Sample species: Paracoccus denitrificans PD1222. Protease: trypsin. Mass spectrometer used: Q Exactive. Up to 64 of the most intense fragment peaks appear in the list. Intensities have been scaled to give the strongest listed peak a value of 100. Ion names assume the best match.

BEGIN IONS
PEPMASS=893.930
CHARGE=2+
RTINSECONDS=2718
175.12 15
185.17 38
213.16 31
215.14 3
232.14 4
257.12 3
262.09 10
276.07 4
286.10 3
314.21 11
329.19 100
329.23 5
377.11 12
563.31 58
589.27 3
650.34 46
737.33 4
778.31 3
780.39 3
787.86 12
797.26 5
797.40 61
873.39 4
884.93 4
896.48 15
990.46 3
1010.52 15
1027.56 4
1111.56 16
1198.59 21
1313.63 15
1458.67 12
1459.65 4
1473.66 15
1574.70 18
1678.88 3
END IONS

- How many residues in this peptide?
  Peptide length = 16 residues.

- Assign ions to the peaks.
  y3 = 329.19, y7 = 797.40, y5 = 563.31, y6 = 650.34, a2 = 185.17, b2 = 213.16, y11 = 1198.59, y14 = 1574.70, y10 = 1111.56, y13 = 1473.66, y1 = 175.12, y12 = 1313.63, y9 = 1010.52, y8 = 896.48, int TC[+57.0215]D = 377.11, y14 2+ = 787.86, b13 = 1458.67, b3 = 314.21, int TC[+57.0215] = 262.09, int C[+57.0215]D = 276.07, y2 = 232.14, y13 2+ = 737.33, precursor-H2O 2+ = 884.93, b9 = 990.46, y7-NH3 = 780.39, int LT = 215.14, b5 = 589.27

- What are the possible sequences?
  VLTC[+57.0215]DSTNVFSPHPGR, 0.99

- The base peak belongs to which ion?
  The ion y3 accounts for m/z 329.19: the last 3 residues (PGR), charge 1+.

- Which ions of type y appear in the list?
  y1, y2, y3, y5, y6, y7, y8, y9, y10, y11, y12, y13 and y14.